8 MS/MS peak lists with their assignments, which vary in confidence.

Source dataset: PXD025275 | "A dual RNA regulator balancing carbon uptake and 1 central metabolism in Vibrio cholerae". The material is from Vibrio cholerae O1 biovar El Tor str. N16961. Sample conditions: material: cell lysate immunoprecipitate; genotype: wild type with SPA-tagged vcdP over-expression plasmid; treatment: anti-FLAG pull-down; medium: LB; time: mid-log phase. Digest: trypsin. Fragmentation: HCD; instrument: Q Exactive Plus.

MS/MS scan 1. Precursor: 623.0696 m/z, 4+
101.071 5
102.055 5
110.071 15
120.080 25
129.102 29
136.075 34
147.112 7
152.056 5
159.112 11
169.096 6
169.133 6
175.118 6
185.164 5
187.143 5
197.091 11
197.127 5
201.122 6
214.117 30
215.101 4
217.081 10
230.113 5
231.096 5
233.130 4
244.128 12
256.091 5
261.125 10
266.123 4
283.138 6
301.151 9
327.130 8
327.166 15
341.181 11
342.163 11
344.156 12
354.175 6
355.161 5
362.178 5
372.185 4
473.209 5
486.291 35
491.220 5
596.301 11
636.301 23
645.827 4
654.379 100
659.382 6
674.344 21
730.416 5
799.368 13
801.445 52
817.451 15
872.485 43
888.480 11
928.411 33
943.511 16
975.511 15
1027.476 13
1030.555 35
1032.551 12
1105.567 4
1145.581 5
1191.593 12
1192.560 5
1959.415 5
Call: HQLADAYEVLGVSESASAQEVKR via the M+2 peak
Chance of being right: 0.99
Formula: C106H171N31O38
Explained intensity: 32%
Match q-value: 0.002
Protein's organism: Vibrio cholerae
Assigned peaks: 136.075 Imm-Y, 928.411 b8, 636.301 b6, 674.344 y13²⁺, 975.511 y9, 817.451 y7, 110.071 Imm-H, 799.368 b7, 1027.476 b9, 244.128 internal GVS, 1191.593 y11, 596.301 y11²⁺, 888.480 y8, 175.118 y1, 659.382 y5, 283.138 b5²⁺, 102.055 Imm-E, 230.113 internal ASA, 101.071 Imm-Q, 730.416 y6, 362.178 b3-NH3, 266.123 b2, 645.827 y12²⁺

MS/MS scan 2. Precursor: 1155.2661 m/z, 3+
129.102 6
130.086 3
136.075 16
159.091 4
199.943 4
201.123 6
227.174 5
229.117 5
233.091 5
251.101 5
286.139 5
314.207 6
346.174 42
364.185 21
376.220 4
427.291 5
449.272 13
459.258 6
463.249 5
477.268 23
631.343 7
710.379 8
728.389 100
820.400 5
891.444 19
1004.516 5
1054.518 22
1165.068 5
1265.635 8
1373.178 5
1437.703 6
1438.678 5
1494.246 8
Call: YSLLIEDVALQQNTLELN(deam)THLYYPPASTQK
Chance of being right: 0.30
Also possible: YSLLIEDVALQQN(deam)TLELNTHLYYPPASTQK, 0.30; YSLLIEDVALQQNTLELNTHLYYPPASTQK via the M+1 peak, 0.10; YSLLIEDVALQQ(deam)NTLELNTHLYYPPASTQK, 0.05
A deamidated peptide is hard to tell from a heavier isotope of the unmodified one.
Assigned peaks (top candidate): 728.389 y7, 346.174 b3-H2O, 477.268 b4, 1054.518 y9, 364.185 b3, 891.444 y8, 136.075 Imm-Y, 449.272 a4, 710.379 y7-H2O, 1494.246 y26²⁺, 631.343 y6, 459.258 b4-H2O, 314.207 internal SLL, 1437.703 y25²⁺, 129.102 y1-H2O, 201.123 internal SL, 251.101 b2, 229.117 internal LN(deam), 1373.178 y24²⁺, 1165.068 y20-H2O²⁺, 1004.516 b9, 233.091 b2-H2O, 427.291 internal SLLI, 463.249 y4, 227.174 internal LL, 286.139 internal DVA, 376.220 y3, 130.086 y1-NH3

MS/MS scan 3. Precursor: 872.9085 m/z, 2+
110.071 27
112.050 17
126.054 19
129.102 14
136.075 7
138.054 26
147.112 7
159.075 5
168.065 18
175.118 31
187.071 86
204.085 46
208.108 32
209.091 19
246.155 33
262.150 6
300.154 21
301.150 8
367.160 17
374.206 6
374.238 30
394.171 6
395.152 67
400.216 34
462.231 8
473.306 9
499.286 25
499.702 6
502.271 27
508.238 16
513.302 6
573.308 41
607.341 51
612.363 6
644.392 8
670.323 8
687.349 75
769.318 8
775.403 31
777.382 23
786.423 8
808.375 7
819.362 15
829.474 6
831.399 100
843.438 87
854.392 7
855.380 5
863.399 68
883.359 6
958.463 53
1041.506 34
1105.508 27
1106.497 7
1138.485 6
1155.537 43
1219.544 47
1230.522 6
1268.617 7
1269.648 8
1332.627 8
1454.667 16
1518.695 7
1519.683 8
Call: QPGELNM(ox)DGVNAQQAR via the M+1 peak
Chance of being right: 0.99
Formula: C69H114N24O27S
Explained intensity: 57%
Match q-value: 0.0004
Protein's organism: Vibrio cholerae
Assigned peaks: 843.438 y8, 187.071 internal GE, 687.349 y6, 863.399 precursor-H2O²⁺, 395.152 b4-NH3, 958.463 y9, 1219.544 y11, 1155.537 y11-CH4SO, 573.308 y5, 1041.506 y10-CH4SO, 246.155 y2, 208.108 b2-H2O, 175.118 y1, 1105.508 y10, 502.271 y4, 300.154 internal GEL, 209.091 b2-NH3, 508.238 b5-NH3, 670.323 y6-NH3, 786.423 y7, 769.318 b7-NH3, 1332.627 y12, 808.375 y15²⁺, 1518.695 y14, 883.359 b8-H2O, 394.171 b4-H2O, 159.075 internal GE-CO

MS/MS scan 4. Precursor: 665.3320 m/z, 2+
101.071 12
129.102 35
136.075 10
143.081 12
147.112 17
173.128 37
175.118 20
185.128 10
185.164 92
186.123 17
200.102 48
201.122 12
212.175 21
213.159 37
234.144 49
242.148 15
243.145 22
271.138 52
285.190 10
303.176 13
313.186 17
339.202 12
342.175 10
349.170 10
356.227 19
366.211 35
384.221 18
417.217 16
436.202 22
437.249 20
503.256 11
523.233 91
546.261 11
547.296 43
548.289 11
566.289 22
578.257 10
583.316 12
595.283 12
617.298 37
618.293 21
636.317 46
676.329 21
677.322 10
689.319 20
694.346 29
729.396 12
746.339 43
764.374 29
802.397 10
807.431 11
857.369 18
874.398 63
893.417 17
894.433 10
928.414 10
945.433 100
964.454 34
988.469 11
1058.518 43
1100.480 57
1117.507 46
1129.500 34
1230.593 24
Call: AAGALAQEAENGAR via the M+1 peak
Chance of being right: 0.99
Formula: C53H89N19O21
Explained intensity: 42%
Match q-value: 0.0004
Protein's organism: Vibrio cholerae
Assigned peaks: 945.433 y9, 874.398 y8, 271.138 b4, 200.102 b3, 746.339 y7, 1058.518 y10, 617.298 y6, 366.211 b5-H2O, 694.346 b8-H2O, 243.145 a4, 566.289 b7-NH3, 175.118 y1, 437.249 b6-H2O, 356.227 a5, 384.221 b5, 857.369 y8-NH3, 313.186 internal LAQ, 417.217 y4, 242.148 internal GAL, 303.176 y3, 101.071 Imm-Q, 583.316 b7, 143.081 b2, 546.261 y5, 894.433 b10-H2O, 928.414 y9-NH3

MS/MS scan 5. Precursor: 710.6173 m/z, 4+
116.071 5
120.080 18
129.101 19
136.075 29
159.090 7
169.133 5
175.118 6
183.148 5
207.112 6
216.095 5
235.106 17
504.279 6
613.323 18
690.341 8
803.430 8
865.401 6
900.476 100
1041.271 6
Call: YAVTAMLDVALHSQQNPVPLADISER via the M+1 peak
Chance of being right: 0.85
Formula: C124H200N34O40S
Explained intensity: 69%
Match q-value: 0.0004
Protein's organism: Vibrio cholerae
Assigned peaks: 900.476 y8, 136.075 Imm-Y, 235.106 b2, 803.430 y7, 690.341 y6, 175.118 y1, 207.112 a2, 865.401 b8, 504.279 y4, 216.095 internal SQ

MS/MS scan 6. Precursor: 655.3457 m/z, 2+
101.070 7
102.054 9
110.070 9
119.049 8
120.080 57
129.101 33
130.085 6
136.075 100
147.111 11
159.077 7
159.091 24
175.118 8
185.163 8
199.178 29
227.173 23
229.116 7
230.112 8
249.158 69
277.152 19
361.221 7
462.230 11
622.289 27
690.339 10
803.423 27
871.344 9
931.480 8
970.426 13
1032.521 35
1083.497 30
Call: YLTQLDLWEK via the M+1 peak
Chance of being right: 0.99
Formula: C62H93N13O18
Explained intensity: 62%
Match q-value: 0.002
Protein's organism: Vibrio cholerae
Assigned peaks: 136.075 Imm-Y, 249.158 a2, 1032.521 y8, 129.101 y1-H2O, 803.423 y6, 159.091 Imm-W, 277.152 b2, 147.111 y1, 462.230 y3, 690.339 y5, 102.054 Imm-E, 931.480 y7, 230.112 internal TQ, 101.070 Imm-Q, 229.116 internal LD, 130.085 y1-NH3

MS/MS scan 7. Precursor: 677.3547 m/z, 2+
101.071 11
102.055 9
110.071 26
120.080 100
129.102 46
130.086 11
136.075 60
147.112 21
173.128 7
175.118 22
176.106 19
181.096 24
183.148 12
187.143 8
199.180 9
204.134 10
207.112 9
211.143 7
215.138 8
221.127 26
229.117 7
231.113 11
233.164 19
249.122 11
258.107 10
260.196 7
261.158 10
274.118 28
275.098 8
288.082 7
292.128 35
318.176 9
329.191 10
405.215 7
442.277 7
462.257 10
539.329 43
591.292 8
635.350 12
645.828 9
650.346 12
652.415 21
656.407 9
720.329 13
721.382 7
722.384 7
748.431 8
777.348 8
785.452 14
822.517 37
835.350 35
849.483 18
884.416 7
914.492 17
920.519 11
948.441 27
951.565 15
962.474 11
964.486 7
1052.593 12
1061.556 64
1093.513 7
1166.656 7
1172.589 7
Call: YQFEETLLGPR via the M+1 peak
Chance of being right: 0.90
Formula: C62H93N15O19
Explained intensity: 37%
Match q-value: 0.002
Protein's organism: Vibrio cholerae
Assigned peaks: 120.080 Imm-F, 1061.556 y9, 136.075 Imm-Y, 292.128 b2, 274.118 b2-H2O, 175.118 y1, 914.492 y8, 785.452 y7, 101.071 Imm-Q, 329.191 y3, 102.055 Imm-E, 656.407 y6, 275.098 b2-NH3, 442.277 y4, 1172.589 y10-NH3

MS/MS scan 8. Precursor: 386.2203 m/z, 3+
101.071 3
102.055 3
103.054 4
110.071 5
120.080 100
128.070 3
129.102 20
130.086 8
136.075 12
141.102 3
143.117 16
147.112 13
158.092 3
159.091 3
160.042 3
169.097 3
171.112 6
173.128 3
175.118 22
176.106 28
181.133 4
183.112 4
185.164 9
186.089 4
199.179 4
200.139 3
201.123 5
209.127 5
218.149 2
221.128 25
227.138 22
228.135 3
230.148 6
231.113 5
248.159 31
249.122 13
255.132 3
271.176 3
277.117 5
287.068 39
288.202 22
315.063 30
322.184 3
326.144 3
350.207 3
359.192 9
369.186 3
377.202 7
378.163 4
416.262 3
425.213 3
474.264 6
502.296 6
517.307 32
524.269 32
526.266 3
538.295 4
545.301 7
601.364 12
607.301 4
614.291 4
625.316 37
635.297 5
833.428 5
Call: QVVGQVAADIR via the M+1 peak
Chance of being right: 0.60
Also possible: VAQVFHSVAAK, 0.05
The fragments do not clearly separate these candidates.
Assigned peaks (top candidate): 175.118 y1, 288.202 y2, 545.301 y5, 474.264 y4, 271.176 y2-NH3, 158.092 y1-NH3, 101.071 a1, 228.135 b2, 200.139 a2